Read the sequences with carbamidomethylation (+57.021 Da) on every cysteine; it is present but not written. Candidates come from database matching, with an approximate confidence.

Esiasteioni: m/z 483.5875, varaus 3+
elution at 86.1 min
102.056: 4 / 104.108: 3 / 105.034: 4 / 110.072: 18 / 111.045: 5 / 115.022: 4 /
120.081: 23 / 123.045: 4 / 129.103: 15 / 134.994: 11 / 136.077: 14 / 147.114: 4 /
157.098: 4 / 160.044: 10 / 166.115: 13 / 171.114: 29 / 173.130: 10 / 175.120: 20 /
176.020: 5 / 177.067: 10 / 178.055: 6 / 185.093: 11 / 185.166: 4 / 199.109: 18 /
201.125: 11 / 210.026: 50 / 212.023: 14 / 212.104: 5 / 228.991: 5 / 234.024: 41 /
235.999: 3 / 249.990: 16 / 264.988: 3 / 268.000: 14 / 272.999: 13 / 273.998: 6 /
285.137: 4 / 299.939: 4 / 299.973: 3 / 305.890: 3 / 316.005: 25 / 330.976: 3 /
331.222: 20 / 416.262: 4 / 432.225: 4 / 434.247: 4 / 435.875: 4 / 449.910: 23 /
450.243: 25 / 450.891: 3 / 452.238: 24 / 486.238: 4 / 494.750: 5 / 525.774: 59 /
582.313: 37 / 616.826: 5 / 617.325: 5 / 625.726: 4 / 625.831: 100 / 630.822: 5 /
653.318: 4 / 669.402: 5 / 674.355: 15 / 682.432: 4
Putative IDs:
1) TPSLFGIETGDRR - secure, 99%
Modified residues: none
Formula: C62H101N19O21
Calculated mass: 1447.7419 Da
Precursor mass error: -0.9 ppm
Matched intensity: 55%
Observed mass: 1447.741 Da
Residues whose order the peaks leave open: G6-D11
Peak assignments:
* 625.831 = y11(2+)
* 525.774 = y9(2+)
* 582.313 = y10(2+)
* 171.114 = a2
* 450.243 = y12(3+)+i
* 452.238 = y8(2+)
* 120.081 = immonium F
* 449.910 = y12(3+)
* 175.120 = y1
* 331.222 = y2
* 199.109 = b2
* 674.355 = y12(2+)
* 166.115 = y2(2+)
* 185.093 = int. PS
* 201.125 = int. SL
* 173.130 = int. SL-CO
* 617.325 = y11-H2O(2+)+i
* 616.826 = y11-H2O(2+)
* 157.098 = int. PS-CO
* 102.056 = immonium E

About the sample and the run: Proteins were proteolysed with trypsin. Instrument = Q Exactive.